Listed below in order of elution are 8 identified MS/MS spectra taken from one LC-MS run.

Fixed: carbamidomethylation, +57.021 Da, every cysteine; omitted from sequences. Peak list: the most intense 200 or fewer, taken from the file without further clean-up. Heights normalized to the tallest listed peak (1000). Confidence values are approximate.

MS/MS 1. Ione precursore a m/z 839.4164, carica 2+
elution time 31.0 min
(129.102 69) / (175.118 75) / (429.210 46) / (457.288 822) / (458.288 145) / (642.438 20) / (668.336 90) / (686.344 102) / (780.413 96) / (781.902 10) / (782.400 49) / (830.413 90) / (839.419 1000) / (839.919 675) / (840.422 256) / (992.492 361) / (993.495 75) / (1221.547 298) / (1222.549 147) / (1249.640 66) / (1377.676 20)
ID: DGKGAGTVPDAHDPGKR - 90%
Elemental formula: C69H112N24O25
Calculated mass: 1676.8230 Da
Matched intensity: 97%
Bonds covered: 7 of 16
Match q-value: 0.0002
Explained peaks:
m/z 175.12: y1
m/z 457.29: y4
m/z 780.41: y7
m/z 992.49: y9
m/z 1249.64: y12
m/z 1377.68: y14
m/z 781.90: y16^2+
m/z 429.21: b5
m/z 686.34: b8
m/z 1221.55: b13
m/z 668.34: b8-H2O
m/z 830.41: prec-H2O^2+
m/z 839.42: prec^2+
m/z 458.29: y4 M+1
m/z 839.92: prec^2+ M+1
m/z 840.42: prec^2+ M+2
m/z 993.50: y9 M+1
m/z 1222.55: b13 M+1

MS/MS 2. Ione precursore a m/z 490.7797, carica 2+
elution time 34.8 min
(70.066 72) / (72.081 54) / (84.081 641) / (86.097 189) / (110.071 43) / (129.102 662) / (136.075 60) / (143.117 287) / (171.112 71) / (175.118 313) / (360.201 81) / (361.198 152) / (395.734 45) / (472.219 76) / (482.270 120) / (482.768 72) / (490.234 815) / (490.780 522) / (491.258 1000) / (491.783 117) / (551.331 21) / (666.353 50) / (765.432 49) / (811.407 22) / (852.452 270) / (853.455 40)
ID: KSVDFTKR - 99%
Elemental formula: C43H73N13O13
Calculated mass: 979.5451 Da
Matched intensity: 37%
Bonds covered: 5 of 7
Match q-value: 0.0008
Explained peaks:
m/z 175.12: y1
m/z 551.33: y4
m/z 666.35: y5
m/z 765.43: y6
m/z 852.45: y7
m/z 482.27: prec-NH3^2+
m/z 490.78: prec^2+
m/z 72.08: Imm-V
m/z 84.08: Imm-K-NH3
m/z 482.77: prec-NH3^2+ M+1
m/z 853.46: y7 M+1

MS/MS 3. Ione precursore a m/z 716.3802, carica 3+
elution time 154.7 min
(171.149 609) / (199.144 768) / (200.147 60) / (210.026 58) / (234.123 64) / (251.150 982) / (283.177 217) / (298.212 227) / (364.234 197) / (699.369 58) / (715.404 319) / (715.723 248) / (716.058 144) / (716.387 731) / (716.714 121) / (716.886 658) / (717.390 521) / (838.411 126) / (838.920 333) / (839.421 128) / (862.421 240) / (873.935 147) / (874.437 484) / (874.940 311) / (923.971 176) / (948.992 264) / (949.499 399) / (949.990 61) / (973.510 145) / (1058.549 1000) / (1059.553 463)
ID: LHIEWAGPGKPVMMTGPAVR - 90%
Elemental formula: C97H155N27O24S2
Calculated mass: 2146.1180 Da
Matched intensity: 37%
Bonds covered: 5 of 19
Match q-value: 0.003
Explained peaks:
m/z 862.42: y8
m/z 1058.55: y10
m/z 699.37: y14^2+
m/z 948.99: y18^2+
m/z 251.15: b2
m/z 364.23: b3
m/z 283.18: PGK internal
m/z 949.50: y18^2+ M+1
m/z 1059.55: y10 M+1

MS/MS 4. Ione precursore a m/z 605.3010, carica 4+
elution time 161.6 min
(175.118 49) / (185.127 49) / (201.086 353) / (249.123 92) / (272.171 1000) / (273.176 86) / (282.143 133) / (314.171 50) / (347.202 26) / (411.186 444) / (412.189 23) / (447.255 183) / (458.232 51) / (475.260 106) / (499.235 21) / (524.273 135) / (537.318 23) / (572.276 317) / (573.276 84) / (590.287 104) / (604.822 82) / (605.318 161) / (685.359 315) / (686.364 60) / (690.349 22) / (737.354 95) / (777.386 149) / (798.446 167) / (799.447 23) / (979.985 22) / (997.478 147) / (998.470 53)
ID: AIFEGAGFKVHTYPYFDQATR - 90%
Elemental formula: C114H160N28O31
Calculated mass: 2417.1804 Da
Matched intensity: 23%
Bonds covered: 7 of 20
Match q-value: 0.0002
Explained peaks:
m/z 175.12: y1
m/z 347.20: y3
m/z 475.26: y4
m/z 590.29: y5
m/z 737.35: y6
m/z 997.48: y8
m/z 499.24: y8^2+
m/z 185.13: b2
m/z 458.23: y4-NH3
m/z 572.28: y5-H2O
m/z 573.28: y5-H2O M+1

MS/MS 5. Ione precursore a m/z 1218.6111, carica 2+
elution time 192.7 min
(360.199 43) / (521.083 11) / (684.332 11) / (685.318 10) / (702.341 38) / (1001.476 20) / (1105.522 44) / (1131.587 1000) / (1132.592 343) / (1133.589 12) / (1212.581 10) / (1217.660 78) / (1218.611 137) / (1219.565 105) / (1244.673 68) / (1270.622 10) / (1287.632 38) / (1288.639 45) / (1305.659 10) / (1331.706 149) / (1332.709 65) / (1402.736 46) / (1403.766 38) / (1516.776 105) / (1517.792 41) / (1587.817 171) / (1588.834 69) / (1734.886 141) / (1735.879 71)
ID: TATNSNLFANASIPQTAFNLGQR - 90%
Elemental formula: C105H166N32O35
Calculated mass: 2435.2193 Da
Matched intensity: 88%
Bonds covered: 8 of 22
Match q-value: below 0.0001
Explained peaks:
m/z 360.20: y3
m/z 1131.59: y10
m/z 1244.67: y11
m/z 1331.71: y12
m/z 1402.74: y13
m/z 1516.78: y14
m/z 1587.82: y15
m/z 1734.89: y16
m/z 702.34: b7
m/z 1105.52: b11
m/z 684.33: b7-H2O
m/z 685.32: b7-NH3
m/z 1287.63: b13-H2O
m/z 1218.61: prec^2+
m/z 1132.59: y10 M+1
m/z 1133.59: y10 M+2
m/z 1288.64: b13-H2O M+1
m/z 1332.71: y12 M+1
m/z 1517.79: y14 M+1
m/z 1735.88: y16 M+1

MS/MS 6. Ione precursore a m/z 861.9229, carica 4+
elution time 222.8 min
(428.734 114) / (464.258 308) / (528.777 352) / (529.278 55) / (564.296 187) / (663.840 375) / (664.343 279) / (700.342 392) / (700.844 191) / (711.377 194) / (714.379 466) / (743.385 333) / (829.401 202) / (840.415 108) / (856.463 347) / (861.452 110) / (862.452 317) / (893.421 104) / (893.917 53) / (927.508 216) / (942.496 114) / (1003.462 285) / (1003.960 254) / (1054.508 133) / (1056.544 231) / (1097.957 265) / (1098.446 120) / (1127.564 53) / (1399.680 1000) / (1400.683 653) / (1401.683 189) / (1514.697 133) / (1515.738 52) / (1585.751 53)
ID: GRAFPDVLAEAQALGYAEADPTFDVEGIDAAHK - 90%
Elemental formula: C153H230N40O51
Calculated mass: 3443.6634 Da
Matched intensity: 80%
Bonds covered: 14 of 32
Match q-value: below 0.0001
Explained peaks:
m/z 711.38: y7
m/z 840.42: y8
m/z 1054.51: y10
m/z 1399.68: y13
m/z 700.34: y13^2+
m/z 1514.70: y14
m/z 1585.75: y15
m/z 893.42: y17^2+
m/z 1003.46: y19^2+
m/z 743.39: b7
m/z 856.46: b8
m/z 428.73: b8^2+
m/z 927.51: b9
m/z 464.26: b9^2+
m/z 1056.54: b10
m/z 528.78: b10^2+
m/z 1127.56: b11
m/z 564.30: b11^2+
m/z 663.84: b13^2+
m/z 529.28: b10^2+ M+1
m/z 664.34: b13^2+ M+1
m/z 700.84: y13^2+ M+1
m/z 893.92: y17^2+ M+1
m/z 1003.96: y19^2+ M+1
m/z 1400.68: y13 M+1
m/z 1401.68: y13 M+2

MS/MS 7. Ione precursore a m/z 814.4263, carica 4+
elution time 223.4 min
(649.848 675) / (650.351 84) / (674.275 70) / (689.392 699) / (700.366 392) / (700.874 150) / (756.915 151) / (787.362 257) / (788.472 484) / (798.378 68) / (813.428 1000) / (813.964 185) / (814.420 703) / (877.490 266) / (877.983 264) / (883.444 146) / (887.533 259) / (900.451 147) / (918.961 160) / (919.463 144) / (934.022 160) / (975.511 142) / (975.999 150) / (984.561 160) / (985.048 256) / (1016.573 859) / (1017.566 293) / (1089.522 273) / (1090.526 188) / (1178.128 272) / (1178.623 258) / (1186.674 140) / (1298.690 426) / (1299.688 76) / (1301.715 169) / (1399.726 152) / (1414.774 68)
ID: LVDACDLISNDATLQIITPKDEEGLEIIR - 90%
Elemental formula: C140H236N36O50S
Calculated mass: 3253.6752 Da
Matched intensity: 43%
Bonds covered: 9 of 28
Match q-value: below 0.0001
Explained peaks:
m/z 1298.69: y11
m/z 649.85: y11^2+
m/z 1399.73: y12
m/z 700.37: y12^2+
m/z 756.92: y13^2+
m/z 877.49: y15^2+
m/z 934.02: y16^2+
m/z 984.56: y17^2+
m/z 1178.13: y21^2+
m/z 674.28: b6
m/z 787.36: b7
m/z 900.45: b8
m/z 814.42: prec^4+
m/z 650.35: y11^2+ M+1
m/z 700.87: y12^2+ M+1
m/z 1178.62: y21^2+ M+1
m/z 1299.69: y11 M+1
Likely also present: LVLDGIEVVGSLVGTR, charge 2, m/z 813.97; its peaks: y7 689.39, y9 887.53, y10 1016.57, y12 1186.67

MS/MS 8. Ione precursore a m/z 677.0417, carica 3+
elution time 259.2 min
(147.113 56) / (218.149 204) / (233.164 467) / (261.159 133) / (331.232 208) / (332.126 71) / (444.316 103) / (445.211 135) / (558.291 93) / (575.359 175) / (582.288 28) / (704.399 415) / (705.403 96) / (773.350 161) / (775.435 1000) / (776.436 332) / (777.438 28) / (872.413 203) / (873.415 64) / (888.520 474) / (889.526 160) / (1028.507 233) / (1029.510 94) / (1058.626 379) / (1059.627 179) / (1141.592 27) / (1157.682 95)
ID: FIEGYYVVGLLAEMLLAK - 99%
Elemental formula: C98H153N19O25S
Calculated mass: 2028.1006 Da
Matched intensity: 98%
Bonds covered: 13 of 17
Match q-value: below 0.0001
Explained peaks:
m/z 147.11: y1
m/z 218.15: y2
m/z 331.23: y3
m/z 444.32: y4
m/z 575.36: y5
m/z 704.40: y6
m/z 775.44: y7
m/z 888.52: y8
m/z 1058.63: y10
m/z 1157.68: y11
m/z 261.16: b2
m/z 773.35: b6
m/z 872.41: b7
m/z 1028.51: b9
m/z 1141.59: b10
m/z 233.16: a2
m/z 332.13: AEM internal
m/z 445.21: LAEM internal
m/z 705.40: y6 M+1
m/z 776.44: y7 M+1
m/z 777.44: y7 M+2
m/z 873.42: b7 M+1
m/z 889.53: y8 M+1
m/z 1029.51: b9 M+1
m/z 1059.63: y10 M+1

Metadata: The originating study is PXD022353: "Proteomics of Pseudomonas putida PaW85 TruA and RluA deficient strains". The biological material was derived from Pseudomonas putida KT2440. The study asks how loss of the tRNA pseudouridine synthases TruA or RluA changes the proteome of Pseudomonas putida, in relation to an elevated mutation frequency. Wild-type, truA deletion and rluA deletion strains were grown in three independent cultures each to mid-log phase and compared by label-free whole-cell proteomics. Protein digestion was performed with trypsin. The measurements were made on LTQ Orbitrap XL.